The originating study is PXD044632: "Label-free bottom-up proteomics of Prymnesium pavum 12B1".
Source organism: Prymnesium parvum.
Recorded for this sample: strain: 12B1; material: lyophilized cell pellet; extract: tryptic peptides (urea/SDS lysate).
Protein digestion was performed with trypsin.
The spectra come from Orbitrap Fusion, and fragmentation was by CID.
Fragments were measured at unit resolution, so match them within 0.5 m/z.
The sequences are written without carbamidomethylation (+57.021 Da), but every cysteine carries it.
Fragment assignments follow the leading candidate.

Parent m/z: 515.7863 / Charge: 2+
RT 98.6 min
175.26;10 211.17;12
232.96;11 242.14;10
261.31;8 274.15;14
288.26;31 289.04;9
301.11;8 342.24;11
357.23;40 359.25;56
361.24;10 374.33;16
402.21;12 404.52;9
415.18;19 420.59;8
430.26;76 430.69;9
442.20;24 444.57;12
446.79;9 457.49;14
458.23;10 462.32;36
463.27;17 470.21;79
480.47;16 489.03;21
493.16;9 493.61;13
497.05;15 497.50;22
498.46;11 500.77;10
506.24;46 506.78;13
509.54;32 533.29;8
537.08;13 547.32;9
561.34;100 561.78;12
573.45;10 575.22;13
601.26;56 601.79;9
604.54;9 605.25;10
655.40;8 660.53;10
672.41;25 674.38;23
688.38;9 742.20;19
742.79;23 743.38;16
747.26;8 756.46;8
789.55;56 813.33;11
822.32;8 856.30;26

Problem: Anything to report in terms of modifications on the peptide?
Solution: No, none.

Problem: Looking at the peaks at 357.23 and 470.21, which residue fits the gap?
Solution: It works out to 112.98, which fits leucine or isoleucine (L/I) (residue mass 113.08).

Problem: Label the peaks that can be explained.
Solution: 561.34 (y5), 470.21 (b5), 430.26 (y4), 789.55 (y7), 359.25 (y3), 601.26 (b6), 357.23 (b4), 288.26 (y2), 672.41 (b7), 674.38 (y6), 480.47 (y9^2+), 506.78 (parent-H2O^2+), 342.24 (y3-NH3), 175.26 (y1), 242.14 (b3), 655.40 (b7-NH3)

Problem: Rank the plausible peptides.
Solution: AGIDLMAALR
Confidence in the match: 0.99
Alternative assignments: n/a